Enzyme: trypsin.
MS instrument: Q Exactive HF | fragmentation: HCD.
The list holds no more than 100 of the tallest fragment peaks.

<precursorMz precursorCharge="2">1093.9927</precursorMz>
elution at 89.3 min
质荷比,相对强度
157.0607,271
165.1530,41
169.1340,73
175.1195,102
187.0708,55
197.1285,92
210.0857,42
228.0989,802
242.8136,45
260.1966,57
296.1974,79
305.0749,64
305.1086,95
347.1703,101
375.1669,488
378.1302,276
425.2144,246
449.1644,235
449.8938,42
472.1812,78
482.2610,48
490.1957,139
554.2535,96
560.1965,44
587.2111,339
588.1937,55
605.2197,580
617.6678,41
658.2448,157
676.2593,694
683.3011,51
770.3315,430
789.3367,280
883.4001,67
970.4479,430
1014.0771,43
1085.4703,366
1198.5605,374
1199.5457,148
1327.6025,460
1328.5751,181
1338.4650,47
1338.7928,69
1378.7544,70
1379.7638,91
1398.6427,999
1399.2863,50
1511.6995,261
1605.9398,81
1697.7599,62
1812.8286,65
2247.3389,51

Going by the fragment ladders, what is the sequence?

For the precursor at m/z 1093.9927 in charge state 2+, the neutral mass is 2185.971 Da.

The y series is read from the C-terminus and starts from water plus a proton (19.018):
y1 175.1195: +156.1017 = R
y3 425.2144: +250.0949 = a gap consistent with S + Y
y4 554.2535: +129.0391 = E
y5 683.3011: +129.0476 = E
y6 770.3315: +87.0304 = S
y7 883.4001: +113.0686 = L/I
y8 970.4479: +87.0478 = S
y9 1085.4703: +115.0224 = D
y10 1198.5605: +113.0902 = L/I
y11 1327.6025: +129.0420 = E
y12 1398.6427: +71.0402 = A
y 1812.8286: +414.1859 = a gap, left open
Remainder from the last y ion to MH+: 374.15 = a gap, left open

We read the b series from the N-terminus, starting from a proton (1.007):
b1 157.0607: +156.0534 = Q with the terminal +27.99
b2 228.0989: +71.0382 = A
b3 375.1669: +147.0680 = F
b4 490.1957: +115.0288 = D
b5 605.2197: +115.0240 = D
b6 676.2593: +71.0396 = A
b7 789.3367: +113.0774 = L/I

Reading, N- to C-terminus: (fo)-QAFDDALAELDSLSEE[gap 250.0949]R (unresolved stretches are given as masses). L is written for L/I.

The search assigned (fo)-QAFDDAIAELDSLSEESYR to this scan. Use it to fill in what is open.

SY weighs 250.095, for the gap of 250.0949.
Total: 2185.965 Da calculated, 2185.971 Da from the precursor.

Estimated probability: 90%
Fragment assignments:
| m/z | ion |
|---|---|
| 157.0607 | b1 |
| 175.1195 | y1 |
| 187.0708 | int DA |
| 210.0857 | b2-H2O |
| 228.0989 | b2 |
| 347.1703 | a3 |
| 375.1669 | b3 |
| 378.1302 | int FDD |
| 425.2144 | y3 |
| 449.1644 | int AFDD |
| 472.1812 | b4-H2O |
| 490.1957 | b4 |
| 554.2535 | y4 |
| 587.2111 | b5-H2O |
| 588.1937 | b5-NH3 |
| 605.2197 | b5 |
| 658.2448 | b6-H2O |
| 676.2593 | b6 |
| 683.3011 | y5 |
| 770.3315 | y6 |
| 789.3367 | b7 |
| 883.4001 | y7 |
| 970.4479 | y8 |
| 1085.4703 | y9 |
| 1198.5605 | y10 |
| 1327.6025 | y11 |
| 1398.6427 | y12 |
| 1511.6995 | y13 |
| 1697.7599 | y15 |
| 1812.8286 | y16 |